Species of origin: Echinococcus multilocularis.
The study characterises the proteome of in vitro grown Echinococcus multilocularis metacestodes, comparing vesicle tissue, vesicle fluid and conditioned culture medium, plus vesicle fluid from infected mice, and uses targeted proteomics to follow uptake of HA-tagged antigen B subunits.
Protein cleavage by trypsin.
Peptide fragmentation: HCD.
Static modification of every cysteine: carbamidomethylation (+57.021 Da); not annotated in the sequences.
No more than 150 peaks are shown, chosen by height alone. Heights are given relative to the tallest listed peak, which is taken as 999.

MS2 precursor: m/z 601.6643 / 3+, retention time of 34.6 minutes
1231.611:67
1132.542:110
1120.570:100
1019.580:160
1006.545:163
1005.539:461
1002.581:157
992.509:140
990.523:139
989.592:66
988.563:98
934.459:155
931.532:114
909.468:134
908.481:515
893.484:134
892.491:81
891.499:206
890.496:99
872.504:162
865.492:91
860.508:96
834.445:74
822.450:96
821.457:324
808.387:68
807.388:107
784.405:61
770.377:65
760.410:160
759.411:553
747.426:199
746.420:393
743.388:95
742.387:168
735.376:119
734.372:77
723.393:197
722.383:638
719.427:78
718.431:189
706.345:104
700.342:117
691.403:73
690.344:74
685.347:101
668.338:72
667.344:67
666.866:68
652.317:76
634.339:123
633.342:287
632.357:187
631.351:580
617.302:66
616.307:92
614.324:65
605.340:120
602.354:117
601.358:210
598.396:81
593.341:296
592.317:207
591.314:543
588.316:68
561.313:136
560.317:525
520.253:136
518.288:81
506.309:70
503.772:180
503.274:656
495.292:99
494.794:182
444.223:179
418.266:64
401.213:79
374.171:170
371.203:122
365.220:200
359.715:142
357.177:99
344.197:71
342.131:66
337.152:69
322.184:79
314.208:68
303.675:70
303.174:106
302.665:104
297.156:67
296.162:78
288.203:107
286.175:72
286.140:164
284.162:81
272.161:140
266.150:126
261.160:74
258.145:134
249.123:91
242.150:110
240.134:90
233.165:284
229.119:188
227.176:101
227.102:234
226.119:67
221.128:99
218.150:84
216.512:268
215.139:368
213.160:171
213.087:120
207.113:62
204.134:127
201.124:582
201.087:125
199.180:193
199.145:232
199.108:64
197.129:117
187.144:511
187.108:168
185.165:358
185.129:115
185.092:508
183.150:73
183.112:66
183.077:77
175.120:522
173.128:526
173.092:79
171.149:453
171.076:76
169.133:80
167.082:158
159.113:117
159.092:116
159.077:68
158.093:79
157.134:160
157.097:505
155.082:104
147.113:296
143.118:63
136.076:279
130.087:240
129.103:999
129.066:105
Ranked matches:
#1 TLVEANGVFIQAGSQIR - 0.99
Molecular formula: C79H131N23O25
Theoretical neutral mass: 1801.9686 Da
Precursor error: +1.3 ppm
Share of listed intensity explained: 18%
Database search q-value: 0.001
Peaks accounted for: 158.093 y1-NH3, 175.120 y1, 187.144 a2, 197.129 b2-H2O, 215.139 b2, 288.203 y2, 314.208 b3, 371.203 y7-H2O++, 560.317 y5, 614.324 y6-NH3, 631.351 y6, 632.357 y6 M+1, 667.344 b7-H2O, 668.338 b7-NH3, 685.347 b7, 742.387 y7-NH3, 743.388 y7-NH3 M+1, 759.411 y7, 760.410 y7 M+1, 872.504 y8, 1019.580 y9
Likely interfering peptide: AYRELLFTTDPEFAK, charge 3, m/z 600.98; its peaks: 147.113 y1, 218.150 y2, 365.220 y3, 520.253 b4, 591.314 y5, 706.345 y6, 746.420 b6, 807.388 y7, 893.484 b7